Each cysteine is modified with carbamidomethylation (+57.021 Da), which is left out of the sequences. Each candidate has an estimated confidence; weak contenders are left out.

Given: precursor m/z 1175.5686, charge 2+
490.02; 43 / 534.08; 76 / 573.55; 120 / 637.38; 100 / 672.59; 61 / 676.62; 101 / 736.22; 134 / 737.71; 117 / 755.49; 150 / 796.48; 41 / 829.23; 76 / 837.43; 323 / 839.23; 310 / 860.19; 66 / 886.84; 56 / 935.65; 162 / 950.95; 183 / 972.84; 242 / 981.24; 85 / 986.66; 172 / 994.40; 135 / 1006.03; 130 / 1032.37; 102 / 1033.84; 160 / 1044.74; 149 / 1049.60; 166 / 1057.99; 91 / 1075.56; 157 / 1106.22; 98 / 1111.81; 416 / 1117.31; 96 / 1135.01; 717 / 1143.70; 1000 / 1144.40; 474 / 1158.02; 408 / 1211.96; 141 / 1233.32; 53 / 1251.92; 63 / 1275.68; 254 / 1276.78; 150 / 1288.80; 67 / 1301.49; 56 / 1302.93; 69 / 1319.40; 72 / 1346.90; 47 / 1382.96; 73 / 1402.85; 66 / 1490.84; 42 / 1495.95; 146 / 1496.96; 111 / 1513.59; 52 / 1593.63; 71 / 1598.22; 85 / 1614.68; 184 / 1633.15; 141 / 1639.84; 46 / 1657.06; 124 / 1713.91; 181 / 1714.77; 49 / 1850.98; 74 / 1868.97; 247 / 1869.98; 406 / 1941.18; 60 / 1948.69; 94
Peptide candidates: {"LPIGTPDYM[Oxidation]APEVLTVM[Oxidation]NGDGK": "99%"}
Mods: oxidation on M9 and oxidation on M17
Elemental formula: C102H164N24O35S2
Monoisotopic mass: 2349.1232 Da
Backbone bonds with an ion: 7 of 21
Measured neutral mass: 2349.123 Da
Order not shown by the fragments: L1-T5, P6-D7, Y8-M9, P11-E12, V13-L14, T15-V16, M17-K22
Peak assignments:
637.38 → y6+
829.23 → y15++
837.43 → y8+
986.66 → b9-H2O+
1049.60 → y10+
1075.56 → b10+
1275.68 → y12+
1276.78 → y12+ isotope
1346.90 → y13+
1639.84 → y15-NH3+
1713.91 → b16+
1714.77 → b16+ isotope
1850.98 → y17-H2O+
1868.97 → y17+

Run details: Species sampled: Homo sapiens. Proteolysis: trypsin. Expect fragment mass errors of up to 0.5 m/z.